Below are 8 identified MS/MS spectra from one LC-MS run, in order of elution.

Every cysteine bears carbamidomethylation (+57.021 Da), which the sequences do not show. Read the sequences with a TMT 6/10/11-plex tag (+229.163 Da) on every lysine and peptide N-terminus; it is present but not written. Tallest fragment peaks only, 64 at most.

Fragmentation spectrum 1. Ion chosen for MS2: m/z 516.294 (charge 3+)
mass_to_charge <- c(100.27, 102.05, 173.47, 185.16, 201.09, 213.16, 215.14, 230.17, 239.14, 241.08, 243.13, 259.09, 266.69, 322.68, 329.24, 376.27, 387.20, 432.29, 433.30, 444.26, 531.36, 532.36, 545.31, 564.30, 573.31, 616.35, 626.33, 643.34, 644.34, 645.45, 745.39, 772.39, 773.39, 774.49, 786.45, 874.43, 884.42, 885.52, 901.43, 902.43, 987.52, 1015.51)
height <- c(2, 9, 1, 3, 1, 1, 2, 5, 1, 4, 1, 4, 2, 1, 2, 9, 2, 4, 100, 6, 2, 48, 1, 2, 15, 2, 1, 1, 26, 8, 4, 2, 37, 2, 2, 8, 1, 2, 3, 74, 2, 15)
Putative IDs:
#1 VDEAEELVGK (high, 99%)
PTMs: only the fixed ones
Calculated mass: 1545.8656 Da
Backbone bonds with an ion: 9 of 9
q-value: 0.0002
Species: Chaetomium thermophilum
Residues whose order the peaks leave open: none
Fragment annotation: {"433.30": "y2", "902.43": "b6", "532.36": "y3", "773.39": "b5", "644.34": "b4", "573.31": "b3", "1015.51": "b7", "102.05": "imm E", "376.27": "y1", "874.43": "a6", "645.45": "y4", "444.26": "b2", "230.17": "whole tag", "259.09": "EE internal", "745.39": "a5", "241.08": "EE-H2O internal", "185.16": "LV-CO internal", "266.69": "y3²⁺", "774.49": "y5", "616.35": "a4", "987.52": "a7", "329.24": "b1", "885.52": "y6-H2O", "215.14": "EL-CO internal", "545.31": "a3", "626.33": "b4-H2O", "884.42": "b6-H2O", "201.09": "EA internal", "243.13": "EL internal", "213.16": "LV internal"}

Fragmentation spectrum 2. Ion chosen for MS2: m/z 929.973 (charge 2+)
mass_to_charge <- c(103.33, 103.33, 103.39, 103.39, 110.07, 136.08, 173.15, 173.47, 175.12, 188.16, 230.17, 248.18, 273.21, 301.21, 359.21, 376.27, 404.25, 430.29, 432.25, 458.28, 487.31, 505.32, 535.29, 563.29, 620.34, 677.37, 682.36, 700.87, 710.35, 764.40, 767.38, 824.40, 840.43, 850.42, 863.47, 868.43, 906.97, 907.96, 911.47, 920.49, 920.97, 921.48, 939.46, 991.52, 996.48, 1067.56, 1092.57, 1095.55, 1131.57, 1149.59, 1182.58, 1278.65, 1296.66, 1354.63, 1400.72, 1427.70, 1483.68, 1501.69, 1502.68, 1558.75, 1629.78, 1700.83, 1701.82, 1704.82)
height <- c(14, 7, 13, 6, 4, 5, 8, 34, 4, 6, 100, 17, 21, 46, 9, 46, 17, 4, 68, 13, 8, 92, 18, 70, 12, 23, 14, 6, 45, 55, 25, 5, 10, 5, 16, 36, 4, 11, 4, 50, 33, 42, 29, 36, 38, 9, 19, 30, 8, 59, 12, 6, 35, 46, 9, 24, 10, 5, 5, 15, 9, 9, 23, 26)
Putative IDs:
#1 AMMFGTAGVSGDEK (high, 99%)
PTMs: only the fixed ones
Calculated mass: 1857.9371 Da
Backbone bonds with an ion: 13 of 13
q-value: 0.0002
Species: Chaetomium thermophilum
Residues whose order the peaks leave open: none
Fragment annotation: {"230.17": "whole tag", "505.32": "y2", "563.29": "b3", "432.25": "b2", "1149.59": "y10", "764.40": "y5", "920.49": "y7", "301.21": "b1", "1354.63": "b12", "376.27": "y1", "710.35": "b4", "921.48": "parent-H2O²⁺ iso1", "996.48": "b8", "868.43": "b6", "991.52": "y8", "1296.66": "y11", "920.97": "parent-H2O²⁺", "1095.55": "b9", "939.46": "b7", "767.38": "b5", "1427.70": "y12", "677.37": "y4", "273.21": "a1", "1092.57": "y9", "535.29": "a3", "404.25": "a2", "863.47": "y6", "1558.75": "y13", "682.36": "a4", "620.34": "y3", "1182.58": "b10", "840.43": "a6", "1483.68": "b13", "1067.56": "a9", "487.31": "y2-H2O", "1131.57": "y10-H2O", "1278.65": "y11-H2O", "850.42": "b6-H2O", "911.47": "a7"}

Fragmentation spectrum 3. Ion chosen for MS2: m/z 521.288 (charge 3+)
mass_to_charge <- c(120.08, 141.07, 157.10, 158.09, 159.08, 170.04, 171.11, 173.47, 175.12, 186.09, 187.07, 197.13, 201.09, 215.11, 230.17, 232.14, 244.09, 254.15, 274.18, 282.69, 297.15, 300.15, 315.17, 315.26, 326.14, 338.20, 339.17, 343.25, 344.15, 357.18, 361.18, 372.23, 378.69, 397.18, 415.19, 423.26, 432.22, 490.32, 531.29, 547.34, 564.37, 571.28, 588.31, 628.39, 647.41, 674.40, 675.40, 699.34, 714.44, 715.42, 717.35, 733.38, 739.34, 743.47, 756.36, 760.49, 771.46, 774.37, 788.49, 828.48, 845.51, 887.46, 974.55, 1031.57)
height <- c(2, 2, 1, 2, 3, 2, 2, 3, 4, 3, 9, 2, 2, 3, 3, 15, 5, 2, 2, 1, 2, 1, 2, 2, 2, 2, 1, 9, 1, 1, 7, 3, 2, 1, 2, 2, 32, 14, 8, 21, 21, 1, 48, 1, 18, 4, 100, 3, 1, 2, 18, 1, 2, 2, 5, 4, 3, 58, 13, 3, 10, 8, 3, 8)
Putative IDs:
#1 LFGQIGEGVAEGR (high, 99%)
PTMs: only the fixed ones
Calculated mass: 1560.8463 Da
Backbone bonds with an ion: 12 of 12
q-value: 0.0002
Species: Chaetomium thermophilum
Residues whose order the peaks leave open: none
Fragment annotation: {"675.40": "b4", "774.37": "y8", "588.31": "y6", "432.22": "y4", "547.34": "b3", "717.35": "y7", "647.41": "a4", "232.14": "y2", "490.32": "b2", "788.49": "b5", "845.51": "b6", "343.25": "b1", "187.07": "GE internal", "531.29": "y5", "1031.57": "b8", "887.46": "y9", "361.18": "y3", "244.09": "GEG internal", "756.36": "y8-H2O", "760.49": "a5", "175.12": "y1", "974.55": "b7", "699.34": "y7-H2O", "159.08": "GE-CO internal", "828.48": "b6-NH3", "215.11": "y2-NH3", "186.09": "GQ internal", "230.17": "whole tag", "771.46": "b5-NH3", "158.09": "y1-NH3", "171.11": "IG internal", "415.19": "y4-NH3", "315.26": "a1", "201.09": "AE internal", "378.69": "y8-H2O²⁺", "120.08": "imm F", "157.10": "GV internal", "300.15": "IGE internal", "344.15": "y3-NH3", "357.18": "IGEG internal", "571.28": "y6-NH3"}

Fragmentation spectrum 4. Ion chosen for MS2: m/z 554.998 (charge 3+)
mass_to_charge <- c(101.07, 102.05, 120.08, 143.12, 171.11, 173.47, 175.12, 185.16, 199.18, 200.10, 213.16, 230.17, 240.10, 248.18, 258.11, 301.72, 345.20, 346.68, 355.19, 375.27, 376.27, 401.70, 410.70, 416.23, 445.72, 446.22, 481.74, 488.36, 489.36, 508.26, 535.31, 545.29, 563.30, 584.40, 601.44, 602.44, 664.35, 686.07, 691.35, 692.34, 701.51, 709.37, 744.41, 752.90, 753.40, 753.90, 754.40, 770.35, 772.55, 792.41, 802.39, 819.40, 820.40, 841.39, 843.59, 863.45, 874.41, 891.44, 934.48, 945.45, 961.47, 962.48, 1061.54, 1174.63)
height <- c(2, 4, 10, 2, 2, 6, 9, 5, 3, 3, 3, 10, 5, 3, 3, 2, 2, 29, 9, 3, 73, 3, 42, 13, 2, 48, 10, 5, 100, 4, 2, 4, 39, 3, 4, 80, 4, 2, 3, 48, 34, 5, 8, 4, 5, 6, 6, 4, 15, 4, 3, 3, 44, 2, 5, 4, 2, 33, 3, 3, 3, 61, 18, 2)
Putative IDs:
#1 GEFEQAAVLLK (high, 99%)
PTMs: only the fixed ones
Calculated mass: 1661.9758 Da
Backbone bonds with an ion: 9 of 10
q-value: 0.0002
Species: Chaetomium thermophilum
Residues whose order the peaks leave open: G1-E2
Fragment annotation: {"489.36": "y2", "602.44": "y3", "376.27": "y1", "962.48": "b7", "692.34": "b4", "820.40": "b5", "563.30": "b3", "701.51": "y4", "891.44": "b6", "1061.54": "b8", "772.55": "y5", "416.23": "b2", "230.17": "whole tag", "120.08": "imm F", "185.16": "VL-CO internal", "843.59": "y6", "240.10": "EQ-H2O internal", "863.45": "a6", "792.41": "a5", "102.05": "imm E", "664.35": "a4", "545.29": "b3-H2O", "934.48": "a7", "258.11": "EQ internal", "945.45": "b7-NH3", "213.16": "VL internal", "200.10": "QA internal", "802.39": "b5-H2O", "143.12": "AV-CO internal", "171.11": "AV internal", "535.31": "a3", "1174.63": "b9", "101.07": "imm Q", "874.41": "b6-NH3", "301.72": "y3²⁺"}

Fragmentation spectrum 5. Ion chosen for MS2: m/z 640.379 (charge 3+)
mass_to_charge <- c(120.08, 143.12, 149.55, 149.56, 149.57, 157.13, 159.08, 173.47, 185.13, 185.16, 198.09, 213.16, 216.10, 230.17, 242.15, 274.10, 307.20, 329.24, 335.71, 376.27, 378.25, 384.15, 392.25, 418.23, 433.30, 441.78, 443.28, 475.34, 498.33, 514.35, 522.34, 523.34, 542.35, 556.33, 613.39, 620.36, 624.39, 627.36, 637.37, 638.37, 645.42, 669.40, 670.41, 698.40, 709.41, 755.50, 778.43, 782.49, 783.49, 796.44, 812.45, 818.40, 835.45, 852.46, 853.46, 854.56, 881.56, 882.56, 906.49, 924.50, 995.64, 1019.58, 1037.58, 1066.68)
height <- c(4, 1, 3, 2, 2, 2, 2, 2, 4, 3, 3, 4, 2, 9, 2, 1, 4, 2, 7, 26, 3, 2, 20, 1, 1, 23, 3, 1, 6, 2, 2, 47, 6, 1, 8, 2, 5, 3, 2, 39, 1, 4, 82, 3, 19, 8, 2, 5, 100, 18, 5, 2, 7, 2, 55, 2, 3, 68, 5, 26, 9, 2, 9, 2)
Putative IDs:
#1 VNVAGIVLAGSADFK (fairly high, 90%)
PTMs: only the fixed ones
Calculated mass: 1918.1293 Da
Backbone bonds with an ion: 14 of 14
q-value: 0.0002
Species: Chaetomium thermophilum
Residues whose order the peaks leave open: none
Fragment annotation: {"783.49": "b6", "670.41": "b5", "882.56": "b7", "853.46": "y6", "523.34": "y2", "638.37": "y3", "376.27": "y1", "924.50": "y7", "709.41": "y4", "796.44": "y5", "1037.58": "y8", "230.17": "whole tag", "995.64": "b8", "755.50": "a6", "613.39": "b4", "835.45": "y6-H2O", "542.35": "b3", "906.49": "y7-H2O", "213.16": "IV internal", "120.08": "imm F", "185.13": "LA internal", "198.09": "AGS-H2O internal", "443.28": "b2", "185.16": "IV-CO internal", "1019.58": "y8-H2O", "157.13": "LA-CO internal", "1066.68": "b9", "242.15": "AGI internal", "514.35": "a3", "216.10": "AGS internal", "329.24": "b1", "159.08": "SA internal", "778.43": "y5-H2O", "620.36": "y3-H2O", "854.56": "a7", "418.23": "y6-H2O²⁺", "274.10": "SAD internal"}

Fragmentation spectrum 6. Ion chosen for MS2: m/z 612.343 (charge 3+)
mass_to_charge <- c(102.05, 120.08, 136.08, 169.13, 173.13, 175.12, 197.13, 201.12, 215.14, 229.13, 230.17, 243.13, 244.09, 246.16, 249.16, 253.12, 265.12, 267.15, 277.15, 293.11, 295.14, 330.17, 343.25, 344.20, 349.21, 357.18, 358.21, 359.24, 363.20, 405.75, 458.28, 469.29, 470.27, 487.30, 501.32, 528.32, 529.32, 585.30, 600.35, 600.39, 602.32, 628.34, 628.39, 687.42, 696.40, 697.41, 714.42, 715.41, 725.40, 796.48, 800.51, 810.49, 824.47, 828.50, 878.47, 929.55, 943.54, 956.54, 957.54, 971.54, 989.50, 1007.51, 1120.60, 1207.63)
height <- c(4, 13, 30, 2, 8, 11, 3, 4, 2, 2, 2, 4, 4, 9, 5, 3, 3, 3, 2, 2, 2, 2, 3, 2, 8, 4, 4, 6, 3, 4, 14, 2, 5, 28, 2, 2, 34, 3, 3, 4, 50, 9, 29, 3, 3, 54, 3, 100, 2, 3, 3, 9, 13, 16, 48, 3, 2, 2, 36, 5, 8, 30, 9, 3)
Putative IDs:
#1 IDAVSIEYLDQLAR (high, 99%)
PTMs: only the fixed ones
Calculated mass: 1834.0039 Da
Backbone bonds with an ion: 13 of 13
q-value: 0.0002
Species: Chaetomium thermophilum
Residues whose order the peaks leave open: none
Fragment annotation: {"715.41": "b5", "697.41": "b5-H2O", "602.32": "y5", "878.47": "y7", "957.54": "b7", "529.32": "b3", "1007.51": "y8", "136.08": "imm Y", "487.30": "y4", "828.50": "b6", "458.28": "b2", "175.12": "y1", "810.49": "b6-H2O", "1120.60": "b8", "246.16": "y2", "989.50": "y8-H2O", "173.13": "SI-CO internal", "359.24": "y3", "470.27": "y4-NH3", "249.16": "YL-CO internal", "357.18": "LDQ internal", "201.12": "SI internal", "102.05": "imm E", "358.21": "y6²⁺", "244.09": "DQ internal", "243.13": "IE internal", "265.12": "EY-CO internal", "687.42": "a5", "1207.63": "y10", "343.25": "b1", "800.51": "a6", "585.30": "y5-NH3", "929.55": "a7", "330.17": "SIE internal", "230.17": "whole tag", "501.32": "a3", "215.14": "IE-CO internal", "293.11": "EY internal", "277.15": "YL internal", "229.13": "y2-NH3", "469.29": "y4-H2O"}

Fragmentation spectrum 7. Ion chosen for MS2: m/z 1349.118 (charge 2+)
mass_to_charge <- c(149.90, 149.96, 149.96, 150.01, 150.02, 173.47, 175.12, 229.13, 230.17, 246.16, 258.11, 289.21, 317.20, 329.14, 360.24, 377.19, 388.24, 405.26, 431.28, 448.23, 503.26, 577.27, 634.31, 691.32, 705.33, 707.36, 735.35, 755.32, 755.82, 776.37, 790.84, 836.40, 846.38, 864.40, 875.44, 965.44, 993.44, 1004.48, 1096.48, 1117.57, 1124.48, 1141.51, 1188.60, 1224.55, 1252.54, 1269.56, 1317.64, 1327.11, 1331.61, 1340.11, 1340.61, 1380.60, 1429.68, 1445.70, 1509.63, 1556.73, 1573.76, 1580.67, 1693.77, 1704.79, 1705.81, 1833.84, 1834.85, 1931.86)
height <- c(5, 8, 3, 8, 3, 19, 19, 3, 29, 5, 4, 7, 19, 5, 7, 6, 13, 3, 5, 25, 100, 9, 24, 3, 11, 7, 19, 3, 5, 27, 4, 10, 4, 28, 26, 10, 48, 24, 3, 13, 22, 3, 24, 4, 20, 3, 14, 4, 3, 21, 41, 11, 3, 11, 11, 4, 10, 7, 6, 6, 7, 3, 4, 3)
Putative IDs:
#1 SADMTEEMQQEAIEVAQEAMAR (high, 99%)
PTMs: only the fixed ones
Calculated mass: 2696.2295 Da
Backbone bonds with an ion: 21 of 21
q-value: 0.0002
Species: Chaetomium thermophilum
Residues whose order the peaks leave open: none
Fragment annotation: {"503.26": "b3", "993.44": "b7", "1340.61": "parent-NH3²⁺", "230.17": "whole tag", "864.40": "b6", "776.37": "y7", "875.44": "y8", "448.23": "y4", "634.31": "b4", "1004.48": "y9", "1188.60": "y11", "1124.48": "b8", "1340.11": "parent-H2O²⁺", "1252.54": "b9", "317.20": "b1", "735.35": "b5", "175.12": "y1", "1317.64": "y12", "388.24": "b2", "1117.57": "y10", "1445.70": "y13", "1509.63": "b11", "705.33": "y6", "1380.60": "b10", "1573.76": "y14", "836.40": "a6", "965.44": "a7", "577.27": "y5", "360.24": "a2", "289.21": "a1", "707.36": "a5", "1580.67": "b12", "1705.81": "y15 iso1", "1693.77": "b13", "1704.79": "y15", "377.19": "y3", "246.16": "y2", "329.14": "QEA internal", "258.11": "QE internal", "846.38": "b6-H2O", "1556.73": "y14-NH3", "1834.85": "y16 iso1", "229.13": "y2-NH3", "1096.48": "a8", "1833.84": "y16"}

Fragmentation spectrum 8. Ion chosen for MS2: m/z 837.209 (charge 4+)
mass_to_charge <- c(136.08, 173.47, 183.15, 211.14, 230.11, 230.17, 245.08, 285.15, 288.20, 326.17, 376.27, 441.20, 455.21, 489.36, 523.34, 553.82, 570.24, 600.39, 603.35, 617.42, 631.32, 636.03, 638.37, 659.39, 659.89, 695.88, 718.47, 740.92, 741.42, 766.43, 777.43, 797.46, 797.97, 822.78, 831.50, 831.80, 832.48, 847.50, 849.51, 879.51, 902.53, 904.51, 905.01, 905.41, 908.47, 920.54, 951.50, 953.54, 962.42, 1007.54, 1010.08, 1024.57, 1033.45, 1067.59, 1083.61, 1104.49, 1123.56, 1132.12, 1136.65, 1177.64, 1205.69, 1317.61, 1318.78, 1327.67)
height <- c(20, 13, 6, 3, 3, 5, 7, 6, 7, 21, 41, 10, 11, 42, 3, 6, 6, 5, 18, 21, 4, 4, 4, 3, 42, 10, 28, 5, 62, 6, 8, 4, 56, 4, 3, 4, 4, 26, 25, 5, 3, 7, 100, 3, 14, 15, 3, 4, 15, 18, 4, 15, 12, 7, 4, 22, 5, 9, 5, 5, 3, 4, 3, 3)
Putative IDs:
#1 EKNFEVLYLVDPIDEYAMTQLK (high, 99%)
PTMs: only the fixed ones
Calculated mass: 3344.8187 Da
Backbone bonds with an ion: 17 of 21
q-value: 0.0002
Species: Chaetomium thermophilum
Residues whose order the peaks leave open: E1-E5
Fragment annotation: {"905.01": "b11²⁺", "741.42": "b8²⁺", "797.97": "b9²⁺", "489.36": "y2", "659.89": "b7²⁺", "376.27": "y1", "718.47": "y4", "847.50": "b10²⁺", "849.51": "y5", "617.42": "y3", "326.17": "DPI internal", "136.08": "imm Y", "603.35": "b6²⁺", "920.54": "y6", "455.21": "PIDE internal", "441.20": "DPID internal", "1132.12": "b15²⁺", "1067.59": "b14²⁺", "245.08": "DE internal", "183.15": "PI-CO internal", "553.82": "b5²⁺", "230.17": "whole tag", "600.39": "y3-NH3", "832.48": "y5-NH3", "1083.61": "y7", "1010.08": "b13²⁺", "953.54": "b12²⁺", "902.53": "y6-H2O", "1205.69": "b6", "831.50": "y5-H2O", "1318.78": "b7", "211.14": "PI internal", "1327.67": "y9", "230.11": "TQ internal"}

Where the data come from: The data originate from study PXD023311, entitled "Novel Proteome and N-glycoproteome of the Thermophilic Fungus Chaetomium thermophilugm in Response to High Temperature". Sample origin: Thermochaetoides thermophila. Sample details: strain: CGMCC 3.17990; material: mycelium; medium: CCM medium; time: 3 days growth; temperature: 30, 50 and 55 °C mixed in one TMT set; fraction: 3. The peptides come from proteins digested with trypsin. Setup: Q Exactive Plus, HCD.